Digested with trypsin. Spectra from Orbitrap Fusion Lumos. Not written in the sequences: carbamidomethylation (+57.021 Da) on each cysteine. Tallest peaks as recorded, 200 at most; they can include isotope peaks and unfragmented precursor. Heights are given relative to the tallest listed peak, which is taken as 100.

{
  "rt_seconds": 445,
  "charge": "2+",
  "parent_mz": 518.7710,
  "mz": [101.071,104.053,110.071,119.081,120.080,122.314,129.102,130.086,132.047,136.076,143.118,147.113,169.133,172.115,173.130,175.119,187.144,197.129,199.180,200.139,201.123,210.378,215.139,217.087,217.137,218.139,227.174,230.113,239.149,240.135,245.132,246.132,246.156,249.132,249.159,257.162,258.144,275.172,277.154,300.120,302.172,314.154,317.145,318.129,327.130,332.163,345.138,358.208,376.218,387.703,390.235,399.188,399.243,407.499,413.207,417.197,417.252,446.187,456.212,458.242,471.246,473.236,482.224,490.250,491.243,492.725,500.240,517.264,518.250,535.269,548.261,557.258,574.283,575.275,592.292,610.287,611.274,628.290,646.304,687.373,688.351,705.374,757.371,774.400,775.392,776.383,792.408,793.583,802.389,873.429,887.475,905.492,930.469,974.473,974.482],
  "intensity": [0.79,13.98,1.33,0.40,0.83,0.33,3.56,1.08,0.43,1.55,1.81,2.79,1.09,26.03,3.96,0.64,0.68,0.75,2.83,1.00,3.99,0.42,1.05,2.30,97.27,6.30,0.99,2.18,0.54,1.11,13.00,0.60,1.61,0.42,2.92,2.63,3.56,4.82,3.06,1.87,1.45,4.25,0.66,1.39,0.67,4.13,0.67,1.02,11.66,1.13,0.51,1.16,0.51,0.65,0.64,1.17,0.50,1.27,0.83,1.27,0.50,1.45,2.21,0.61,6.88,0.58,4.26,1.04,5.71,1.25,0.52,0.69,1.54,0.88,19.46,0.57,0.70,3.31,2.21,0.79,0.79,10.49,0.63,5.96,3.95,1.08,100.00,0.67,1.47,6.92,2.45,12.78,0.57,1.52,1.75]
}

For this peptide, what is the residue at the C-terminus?
Lysine (K).

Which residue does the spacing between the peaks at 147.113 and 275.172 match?
Gap 128.059: glutamine (Q), residue mass 128.059.

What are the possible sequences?
MISLTDTQK
Estimated probability: 99%

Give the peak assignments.
y7+ 792.41; a2+ 217.14; y5+ 592.29; Imm-M 104.05; b2+ 245.13; y8+ 905.49; y3+ 376.22; y6+ 705.37; y4+ 491.24; a2+ iso1 218.14; y7-H2O+ 774.40; y2+ 275.17; b3-H2O+ 314.15; b3+ 332.16; IS internal 201.12; IS-CO internal 173.13; y1-H2O+ 129.10; y2-NH3+ 258.14; y1+ 147.11; y2-H2O+ 257.16; y8-H2O+ 887.48; TQ internal 230.11; TDT-H2O internal 300.12; y5-H2O+ 574.28; SLT internal 302.17; y4-H2O+ 473.24; TDT internal 318.13; TDTQ internal 446.19; SLTD internal 417.20; y7-H2O++ 387.70; y1-NH3+ 130.09; LT internal 215.14; y3-H2O+ 358.21; Imm-Q 101.07; y6-NH3+ 688.35; LT-H2O internal 197.13; LT-CO internal 187.14; DTQ-H2O internal 327.13; DTQ internal 345.14

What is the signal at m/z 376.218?
m/z 376.218 is labelled y3+, which refers to the last 3 residues (TQK), charge 1+.

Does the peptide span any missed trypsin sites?
No site was missed.

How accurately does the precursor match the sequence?
That is an error of +0.4 ppm, since the calculated m/z is 518.7708.

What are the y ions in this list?
y1, y2, y3, y4, y5, y6, y7 and y8.